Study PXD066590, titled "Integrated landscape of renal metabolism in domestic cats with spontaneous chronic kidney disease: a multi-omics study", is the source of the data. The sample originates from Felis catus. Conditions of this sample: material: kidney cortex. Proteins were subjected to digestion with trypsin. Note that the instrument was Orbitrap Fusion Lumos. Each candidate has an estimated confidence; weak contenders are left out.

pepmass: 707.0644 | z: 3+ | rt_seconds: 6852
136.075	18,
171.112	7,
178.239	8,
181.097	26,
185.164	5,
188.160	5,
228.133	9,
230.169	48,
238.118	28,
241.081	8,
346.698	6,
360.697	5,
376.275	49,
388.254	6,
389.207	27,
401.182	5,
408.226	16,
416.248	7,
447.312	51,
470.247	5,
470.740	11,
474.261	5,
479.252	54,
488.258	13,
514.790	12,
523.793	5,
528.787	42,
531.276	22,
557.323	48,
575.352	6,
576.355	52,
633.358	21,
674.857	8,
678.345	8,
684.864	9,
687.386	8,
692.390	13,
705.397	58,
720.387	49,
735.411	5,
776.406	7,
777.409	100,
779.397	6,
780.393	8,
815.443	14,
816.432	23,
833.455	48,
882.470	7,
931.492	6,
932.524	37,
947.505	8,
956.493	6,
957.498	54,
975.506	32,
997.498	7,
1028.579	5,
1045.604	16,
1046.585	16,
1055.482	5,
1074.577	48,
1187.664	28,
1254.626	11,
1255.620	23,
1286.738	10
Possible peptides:
  [+229.1629]-VGGNYGPTVLVQEEAK[+229.1629] [confident, 99%]
Mods: a TMT 6/10/11-plex tag on the N-terminus and a TMT 6/10/11-plex tag on K16
Monoisotopic mass: 2118.1727 Da
Cleavages seen: 11 of 15
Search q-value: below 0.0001
Protein: Branched-chain-amino-acid aminotransferase (BCAT2, A0ABI8AA92)
Protein positions: 250-265
Organism: Felis catus
Residues whose order the peaks leave open: V1-N4, P7-T8
Marked peaks: 136.075 immonium Y; 228.133 internal VQ; 230.169 whole tag; 376.275 y1; 408.226 y5-H2O²⁺; 447.312 y2; 514.790 y7-NH3²⁺; 557.323 b4; 576.355 y3; 687.386 y4-H2O; 692.390 a5; 705.397 y4; 720.387 b5; 777.409 b6; 815.443 y5-H2O; 816.432 y5-NH3; 833.455 y5; 932.524 y6; 957.498 b8-H2O; 975.506 b8; 1028.579 y7-NH3; 1045.604 y7; 1046.585 a9; 1074.577 b9; 1187.664 b10; 1286.738 b11